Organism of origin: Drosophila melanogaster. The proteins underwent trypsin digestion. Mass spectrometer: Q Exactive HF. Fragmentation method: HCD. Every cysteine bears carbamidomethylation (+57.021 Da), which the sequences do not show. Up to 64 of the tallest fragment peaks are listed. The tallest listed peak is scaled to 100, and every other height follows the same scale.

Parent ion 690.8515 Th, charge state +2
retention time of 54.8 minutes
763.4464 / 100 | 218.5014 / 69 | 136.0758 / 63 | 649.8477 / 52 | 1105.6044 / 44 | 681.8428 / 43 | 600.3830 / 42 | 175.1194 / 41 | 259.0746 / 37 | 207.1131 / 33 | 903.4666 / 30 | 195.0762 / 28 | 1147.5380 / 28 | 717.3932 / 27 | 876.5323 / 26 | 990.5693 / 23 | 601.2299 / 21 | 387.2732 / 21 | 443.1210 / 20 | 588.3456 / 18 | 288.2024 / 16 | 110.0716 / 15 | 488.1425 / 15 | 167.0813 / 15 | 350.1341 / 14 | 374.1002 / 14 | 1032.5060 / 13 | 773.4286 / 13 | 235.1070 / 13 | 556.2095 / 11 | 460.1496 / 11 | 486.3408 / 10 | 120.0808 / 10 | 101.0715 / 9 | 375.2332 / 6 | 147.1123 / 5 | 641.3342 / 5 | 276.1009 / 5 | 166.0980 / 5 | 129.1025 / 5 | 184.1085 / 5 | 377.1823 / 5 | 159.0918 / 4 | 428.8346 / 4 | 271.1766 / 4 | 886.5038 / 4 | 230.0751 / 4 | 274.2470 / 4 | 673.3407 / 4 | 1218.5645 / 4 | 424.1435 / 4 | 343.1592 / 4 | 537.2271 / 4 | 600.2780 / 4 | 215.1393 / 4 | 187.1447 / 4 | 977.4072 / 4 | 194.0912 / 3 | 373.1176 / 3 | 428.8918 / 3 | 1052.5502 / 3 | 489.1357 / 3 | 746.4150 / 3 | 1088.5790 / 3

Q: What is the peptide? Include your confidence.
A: QM[Oxidation]DNIYNVVIR (prob. 99%)

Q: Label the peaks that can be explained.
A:
175.12: y1
288.20: y2
387.27: y3
486.34: y4
600.38: y5
763.45: y6
876.53: y7
990.57: y8
1105.60: y9
276.10: b2
271.18: y2-NH3
746.42: y6-NH3
1088.58: y9-NH3
259.07: b2-NH3
373.12: b3-H2O
374.10: b3-NH3
488.14: b4-NH3
601.23: b5-NH3
977.41: b8-NH3
101.07: a1
681.84: precursor-H2O++
230.08: internal DN
343.16: internal DNI
377.18: internal YNV
136.08: immonium Y
Apparently also in the isolation window: YADEWENVVTR [z=2] - b2 235.11, b3 350.13, y3 375.23, y5 588.35, y6 717.39, y7 903.47, y8 1032.51, y9 1147.54